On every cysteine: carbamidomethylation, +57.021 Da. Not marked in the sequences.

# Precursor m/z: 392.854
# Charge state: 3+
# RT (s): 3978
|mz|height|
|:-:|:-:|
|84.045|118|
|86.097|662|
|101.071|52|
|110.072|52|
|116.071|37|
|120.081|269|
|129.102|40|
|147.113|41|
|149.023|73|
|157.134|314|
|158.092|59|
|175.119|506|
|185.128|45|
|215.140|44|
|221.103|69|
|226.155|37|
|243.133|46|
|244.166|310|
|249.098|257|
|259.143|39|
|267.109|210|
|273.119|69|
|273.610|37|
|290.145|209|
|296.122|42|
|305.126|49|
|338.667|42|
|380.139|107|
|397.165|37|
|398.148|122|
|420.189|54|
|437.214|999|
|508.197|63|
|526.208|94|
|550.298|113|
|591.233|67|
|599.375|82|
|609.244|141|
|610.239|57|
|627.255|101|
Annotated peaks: [(437.214, "y3"), (86.097, "L/I immonium"), (175.119, "y1"), (120.081, "F immonium"), (249.098, "b2-H2O"), (267.109, "b2"), (290.145, "y2"), (609.244, "b5-H2O"), (398.148, "b3"), (84.045, "E-H2O immonium"), (550.298, "y4"), (380.139, "b3-H2O"), (627.255, "b5"), (526.208, "b4"), (273.119, "y2-NH3"), (508.197, "b4-H2O"), (158.092, "y1-NH3"), (420.189, "y3-NH3"), (101.071, "Q immonium"), (110.072, "H immonium"), (305.126, "b5-H2O 2+"), (215.140, "internal-TL"), (397.165, "internal-HMQ")]
Leading candidate: EHMQTLFDR
Estimated probability: 0.99
Modifications: none
Molecular formula: C50H77N15O16S
Organism: Helicobacter pylori

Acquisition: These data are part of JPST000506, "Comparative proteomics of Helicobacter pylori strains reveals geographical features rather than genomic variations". Conditions of this sample: organism: Helicobacter pylori. Cleavage enzyme: trypsin.